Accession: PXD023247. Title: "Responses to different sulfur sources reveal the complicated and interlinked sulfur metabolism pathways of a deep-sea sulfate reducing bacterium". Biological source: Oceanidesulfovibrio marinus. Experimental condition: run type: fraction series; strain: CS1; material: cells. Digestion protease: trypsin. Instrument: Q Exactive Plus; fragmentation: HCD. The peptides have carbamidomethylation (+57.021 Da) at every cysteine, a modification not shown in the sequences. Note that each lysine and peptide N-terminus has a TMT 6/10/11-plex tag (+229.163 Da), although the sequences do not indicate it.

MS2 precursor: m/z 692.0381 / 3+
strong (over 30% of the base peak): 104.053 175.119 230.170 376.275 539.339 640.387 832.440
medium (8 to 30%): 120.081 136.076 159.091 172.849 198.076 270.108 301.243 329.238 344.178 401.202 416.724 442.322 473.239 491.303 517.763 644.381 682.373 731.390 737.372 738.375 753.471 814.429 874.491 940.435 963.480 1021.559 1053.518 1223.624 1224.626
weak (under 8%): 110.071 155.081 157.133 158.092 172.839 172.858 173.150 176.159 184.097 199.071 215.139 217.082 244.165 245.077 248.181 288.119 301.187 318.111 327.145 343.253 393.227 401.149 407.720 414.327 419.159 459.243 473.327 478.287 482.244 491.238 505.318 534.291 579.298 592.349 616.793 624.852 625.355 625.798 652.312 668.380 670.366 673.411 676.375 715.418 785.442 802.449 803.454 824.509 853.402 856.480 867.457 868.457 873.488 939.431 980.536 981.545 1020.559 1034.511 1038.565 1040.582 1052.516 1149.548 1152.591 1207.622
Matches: not identified
Measured neutral mass: 2073.092 Da